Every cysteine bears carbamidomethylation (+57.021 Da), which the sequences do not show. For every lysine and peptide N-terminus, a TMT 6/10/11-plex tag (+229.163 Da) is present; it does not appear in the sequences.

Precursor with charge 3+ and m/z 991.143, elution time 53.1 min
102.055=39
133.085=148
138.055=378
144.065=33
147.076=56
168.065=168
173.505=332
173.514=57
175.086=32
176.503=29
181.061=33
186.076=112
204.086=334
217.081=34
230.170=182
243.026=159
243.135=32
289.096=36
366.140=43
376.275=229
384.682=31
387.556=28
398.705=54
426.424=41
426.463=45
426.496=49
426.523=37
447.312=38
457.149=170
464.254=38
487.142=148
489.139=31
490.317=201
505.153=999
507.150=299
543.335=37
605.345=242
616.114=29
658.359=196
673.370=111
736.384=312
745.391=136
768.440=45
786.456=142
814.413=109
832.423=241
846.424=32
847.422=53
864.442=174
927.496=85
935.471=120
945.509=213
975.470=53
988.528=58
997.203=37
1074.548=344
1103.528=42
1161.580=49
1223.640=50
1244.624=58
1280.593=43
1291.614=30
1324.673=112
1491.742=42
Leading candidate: EALDSSLESTLDNSCQGAQMDNK
Match confidence: firm
Lower-ranked matches: n/a
Molecular formula: C114[13C]8H201N31[15N]2O48S2
Calculated monoisotopic mass: 2970.3952 Da
Share of listed intensity explained: 41%
Backbone bonds with an ion: 14 of 22
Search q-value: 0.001
Measured neutral mass: 2970.407 Da
Peak annotations:
y1	376.275
y2	490.317
y3	605.345
y4	736.384
y5	864.442
y6	935.471
y9	1280.593
b3	543.335
b4	658.359
b5	745.391
b6	832.423
b7	945.509
b8	1074.548
b9	1161.580
y5-H2O	846.424
y5-NH3	847.422
y7-NH3	975.470
y8-NH3	1103.528
b6-H2O	814.413
b7-H2O	927.496
b10-H2O	1244.624
imm E	102.055
intact tag	230.170

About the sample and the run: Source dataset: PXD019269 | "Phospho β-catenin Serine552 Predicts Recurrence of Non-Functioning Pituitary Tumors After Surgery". The material is from Homo sapiens. Sample conditions: material: pituitary tumour tissue; clinical group: non-functioning pituitary tumour; extract: TiO2 phosphopeptide enrichment; tmt channels: non-invasive/non-recurrent (126), invasive (127, 129), recurrent (130); fraction: bRPLC fraction 9. Proteolysis was carried out with trypsin. Fragmentation by HCD; spectra measured on LTQ Orbitrap.